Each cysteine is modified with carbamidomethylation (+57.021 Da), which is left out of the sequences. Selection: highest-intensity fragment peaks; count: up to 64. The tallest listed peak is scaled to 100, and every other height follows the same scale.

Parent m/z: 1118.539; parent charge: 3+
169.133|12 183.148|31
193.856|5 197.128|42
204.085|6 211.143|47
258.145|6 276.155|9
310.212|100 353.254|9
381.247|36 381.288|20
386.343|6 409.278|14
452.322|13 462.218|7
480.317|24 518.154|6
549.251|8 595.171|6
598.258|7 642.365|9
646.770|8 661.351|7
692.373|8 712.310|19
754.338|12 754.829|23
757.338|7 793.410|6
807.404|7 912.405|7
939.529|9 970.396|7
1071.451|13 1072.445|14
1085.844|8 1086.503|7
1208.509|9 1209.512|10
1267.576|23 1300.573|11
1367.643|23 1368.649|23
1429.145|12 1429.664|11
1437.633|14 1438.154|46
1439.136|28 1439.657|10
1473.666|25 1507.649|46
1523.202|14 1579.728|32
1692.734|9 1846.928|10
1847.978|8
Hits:
1. VPLVAPEDLRDDVIENAPTTHTEEYSGEEK - 0.90
Molecular formula: C144H225N37O55; Monoisotopic mass: 3352.5947 Da; Share of listed intensity explained: 57%; Bond coverage: 13 of 29; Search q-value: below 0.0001; Organism: Mus musculus; Measured neutral mass: 3352.595 Da; Order taken from the database: V1-P2, P6-E15, N16-A17, P18-T20, G27-E28, E29-K30
Fragment matches: a(2) 169.133, int(PL-28) 183.148, b(2) 197.128, int(PL) 211.143, y(2)-18 258.145, y(2) 276.155, b(3) 310.212, int(PLVA) 381.247, a(4) 381.288, b(4) 409.278, a(5) 452.322, y(4) 462.218, b(5) 480.317, y(5) 549.251, y(11)-17^2 646.770, y(6) 712.310, y(13)^2 754.338, y(8) 970.396, y(9) 1071.451, y(10) 1208.509, y(10) iso1 1209.512, y(25)-17^2 1429.145, y(25)^2 1437.633, y(13) 1507.649, y(15) 1692.734, b(17) 1846.928

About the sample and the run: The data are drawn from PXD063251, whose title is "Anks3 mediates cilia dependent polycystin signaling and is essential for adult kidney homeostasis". Source organism: Mus musculus. The study asks how Anks3 mediates cilia-dependent polycystin signaling in the kidney. Anks3 was immunoprecipitated from primary kidney cell cultures of an inducible Pkd1 conditional mouse line, with (Pkd1 knockout) or without (wild type) in vitro doxycycline induction, three mice each. The Anks3 interactors and phosphorylation changes were compared by label-free proteomics. Sample details: strain: Pkd1 flox/flox; Pax8rtTA; TetOCre; material: primary kidney cell culture; extract: anti-Anks3 immunoprecipitate, 75 kDa gel band. The peptides come from proteins digested with trypsin. Acquired on Q Exactive Plus.